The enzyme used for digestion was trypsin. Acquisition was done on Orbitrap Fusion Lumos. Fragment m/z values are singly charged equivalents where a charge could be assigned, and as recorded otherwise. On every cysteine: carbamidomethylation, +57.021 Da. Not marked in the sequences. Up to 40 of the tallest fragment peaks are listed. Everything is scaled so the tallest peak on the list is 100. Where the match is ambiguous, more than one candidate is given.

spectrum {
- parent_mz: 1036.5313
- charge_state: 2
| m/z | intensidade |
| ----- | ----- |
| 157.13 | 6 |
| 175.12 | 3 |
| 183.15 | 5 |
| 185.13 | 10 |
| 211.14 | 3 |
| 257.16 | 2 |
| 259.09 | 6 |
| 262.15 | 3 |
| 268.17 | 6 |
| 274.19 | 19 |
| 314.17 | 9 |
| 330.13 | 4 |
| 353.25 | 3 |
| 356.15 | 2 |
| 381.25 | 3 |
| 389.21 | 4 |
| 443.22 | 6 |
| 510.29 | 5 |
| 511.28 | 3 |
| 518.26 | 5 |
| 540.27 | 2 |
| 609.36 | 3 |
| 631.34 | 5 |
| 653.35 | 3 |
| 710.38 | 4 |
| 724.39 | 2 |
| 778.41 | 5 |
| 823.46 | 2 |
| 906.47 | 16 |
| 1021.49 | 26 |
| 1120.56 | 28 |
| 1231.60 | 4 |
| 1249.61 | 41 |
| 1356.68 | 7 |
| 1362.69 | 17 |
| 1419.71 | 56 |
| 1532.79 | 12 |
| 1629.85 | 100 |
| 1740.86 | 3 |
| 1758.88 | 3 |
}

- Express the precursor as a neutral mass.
  Multiplying (m/z − 1.00728) by 2 gives a neutral mass of 2071.048 Da.

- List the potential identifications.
  LAEEPLGLEVDQFLEDVR (99%)

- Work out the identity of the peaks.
  157.13 a2 | 175.12 y1 | 183.15 int(PL-CO) | 185.13 b2 | 211.14 int(PL) | 257.16 y2-NH3 | 259.09 int(EE) | 268.17 int(PLG) | 274.19 y2 | 314.17 b3 | 330.13 int(AEE) | 356.15 int(EEP) | 381.25 int(PLGL) | 389.21 y3 | 443.22 b4 | 510.29 int(PLGLE) | 518.26 y4 | 540.27 b5 | 609.36 int(PLGLEV) | 631.34 y5 | 653.35 b6 | 710.38 b7 | 778.41 y6 | 823.46 b8 | 906.47 y7 | 1021.49 y8 | 1120.56 y9 | 1231.60 y10-H2O | 1249.61 y10 | 1362.69 y11 | 1419.71 y12 | 1532.79 y13 | 1629.85 y14

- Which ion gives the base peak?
  m/z 1629.85 corresponds to y14, i.e. the last 14 residues (PLGLEVDQFLEDVR), charge 1+.

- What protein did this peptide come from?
  Ribosome biogenesis protein NOP53 (Nop53, Q8BK35), residues 51 to 68.

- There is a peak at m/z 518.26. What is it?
  Ion: y4. m/z: 518.26. Corresponds to the last 4 residues (EDVR), charge 1+.